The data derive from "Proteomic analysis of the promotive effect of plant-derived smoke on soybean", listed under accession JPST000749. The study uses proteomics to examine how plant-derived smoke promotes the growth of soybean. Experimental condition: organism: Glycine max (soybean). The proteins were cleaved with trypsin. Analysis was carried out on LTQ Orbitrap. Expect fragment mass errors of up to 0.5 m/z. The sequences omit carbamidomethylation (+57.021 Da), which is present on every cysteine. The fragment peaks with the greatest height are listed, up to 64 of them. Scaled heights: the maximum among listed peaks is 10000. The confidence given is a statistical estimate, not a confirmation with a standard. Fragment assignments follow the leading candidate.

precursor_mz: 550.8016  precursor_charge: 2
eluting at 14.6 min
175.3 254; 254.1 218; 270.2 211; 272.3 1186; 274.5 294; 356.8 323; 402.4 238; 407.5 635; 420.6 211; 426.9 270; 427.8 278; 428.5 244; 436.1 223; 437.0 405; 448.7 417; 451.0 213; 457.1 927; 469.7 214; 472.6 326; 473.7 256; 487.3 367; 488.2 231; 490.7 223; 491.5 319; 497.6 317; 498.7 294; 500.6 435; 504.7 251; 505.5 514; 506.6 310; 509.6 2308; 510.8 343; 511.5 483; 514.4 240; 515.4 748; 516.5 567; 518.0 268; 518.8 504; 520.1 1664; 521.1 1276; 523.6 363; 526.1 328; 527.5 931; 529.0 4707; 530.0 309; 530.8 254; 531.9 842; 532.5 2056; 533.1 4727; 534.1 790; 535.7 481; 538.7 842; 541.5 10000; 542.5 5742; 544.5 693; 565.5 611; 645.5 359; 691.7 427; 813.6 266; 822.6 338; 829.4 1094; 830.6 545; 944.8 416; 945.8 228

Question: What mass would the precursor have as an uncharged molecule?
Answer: 1099.589 Da = 2 × (m/z − 1.00728).

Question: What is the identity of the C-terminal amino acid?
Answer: Arginine, R.

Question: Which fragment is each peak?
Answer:
175.3	y1+
270.2	b3-H2O+
272.3	y2+
428.5	y3+
457.1	y7++
541.5	precursor-H2O++
565.5	y4+
813.6	y6+
829.4	b7+
830.6	b7+ M+1

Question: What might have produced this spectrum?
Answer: TSVTFHRPR
Probability correct: 99%

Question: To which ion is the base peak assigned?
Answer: What appears at m/z 541.5 is precursor-H2O++, namely the whole peptide after loss of water.

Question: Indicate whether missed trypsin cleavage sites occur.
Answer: Zero missed sites.